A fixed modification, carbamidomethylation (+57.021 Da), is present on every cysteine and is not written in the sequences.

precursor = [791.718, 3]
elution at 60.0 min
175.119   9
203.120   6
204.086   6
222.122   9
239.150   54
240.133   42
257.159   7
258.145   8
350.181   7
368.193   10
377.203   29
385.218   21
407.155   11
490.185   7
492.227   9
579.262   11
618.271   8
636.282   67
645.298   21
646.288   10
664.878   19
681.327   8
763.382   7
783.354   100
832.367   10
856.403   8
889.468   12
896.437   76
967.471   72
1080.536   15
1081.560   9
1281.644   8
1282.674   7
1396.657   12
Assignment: QKQYDWKDSNLALFGSDTEK (confidence 0.99)
Mods: none
Formula: C105H157N27O36
Monoisotopic mass: 2372.1285 Da
Share of listed intensity explained: 82%
Cleavages seen: 11 of 19
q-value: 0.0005
Neutral mass: 2372.132 Da
Annotation:
175.119   9 ?
203.120   6 ?
204.086   6 ?
222.122   9 ?
239.150   54 b2-H2O
240.133   42 b2-NH3
257.159   7 b2
258.145   8 y2-H2O
350.181   7 ?
368.193   10 b3-NH3
377.203   29 y3
385.218   21 b3
407.155   11 internal-QYD
490.185   7 ?
492.227   9 y4
579.262   11 y5
618.271   8 y6-H2O
636.282   67 y6
645.298   21 b5-H2O
646.288   10 b5-NH3
664.878   19 ?
681.327   8 ?
763.382   7 ?
783.354   100 y7
832.367   10 b6-NH3
856.403   8 ?
889.468   12 ?
896.437   76 y8
967.471   72 y9
1080.536   15 ?
1081.560   9 ?
1281.644   8 y12
1282.674   7 ?
1396.657   12 y13

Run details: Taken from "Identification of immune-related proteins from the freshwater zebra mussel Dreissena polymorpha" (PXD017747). Taxonomy: Dreissena polymorpha. Cleavage enzyme: trypsin. Instrument for these spectra: Q Exactive HF.